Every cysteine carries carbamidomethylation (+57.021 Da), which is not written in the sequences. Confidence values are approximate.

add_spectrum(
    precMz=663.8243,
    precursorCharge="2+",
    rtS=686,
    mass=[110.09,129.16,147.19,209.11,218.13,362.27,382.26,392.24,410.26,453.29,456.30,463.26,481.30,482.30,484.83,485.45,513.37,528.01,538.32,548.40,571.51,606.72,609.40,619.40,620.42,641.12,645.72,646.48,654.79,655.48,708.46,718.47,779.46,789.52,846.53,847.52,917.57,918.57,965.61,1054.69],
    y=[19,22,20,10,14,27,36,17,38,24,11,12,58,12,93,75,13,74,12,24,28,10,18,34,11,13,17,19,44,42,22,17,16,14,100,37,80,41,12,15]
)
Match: GGASHAGAVAGEGSAK
Probability: 99%
Calculated monoisotopic mass: 1325.6324 Da
Precursor error: +1.2 ppm
Bonds covered: 11 of 15
From protein: Ribosome production factor 2 homolog (TGME49_232520, A0A125YQE2)
Residues: 177-192
Precursor neutral mass: 1325.634 Da
Stretches of unproven order: G1-A3, G11-E12, G13-S14
Ion assignments:
110.09 H immonium
129.16 y(1)-H2O
147.19 y(1)
218.13 y(2)
362.27 y(4)
382.26 a(5)
392.24 b(5)-H2O
410.26 b(5)
453.29 a(6)
463.26 b(6)-H2O
481.30 b(6)
482.30 b(6) 13C
528.01 y(12)++
538.32 b(7)
548.40 y(6)
571.51 y(13)++
609.40 b(8)
619.40 y(7)
620.42 y(7) 13C
654.79 prec-H2O++
708.46 b(9)
718.47 y(8)
779.46 b(10)
789.52 y(9)
846.53 y(10)
847.52 y(10) 13C
917.57 y(11)
918.57 y(11) 13C
965.61 b(12)
1054.69 y(12)

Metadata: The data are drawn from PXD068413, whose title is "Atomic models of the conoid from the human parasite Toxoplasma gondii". The sample originates from Toxoplasma gondii. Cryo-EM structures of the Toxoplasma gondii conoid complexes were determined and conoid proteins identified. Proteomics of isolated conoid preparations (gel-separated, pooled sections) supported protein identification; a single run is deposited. Digestion: trypsin. Data were collected on Orbitrap Eclipse. Low-resolution MS/MS; allow 0.5 m/z on fragment masses.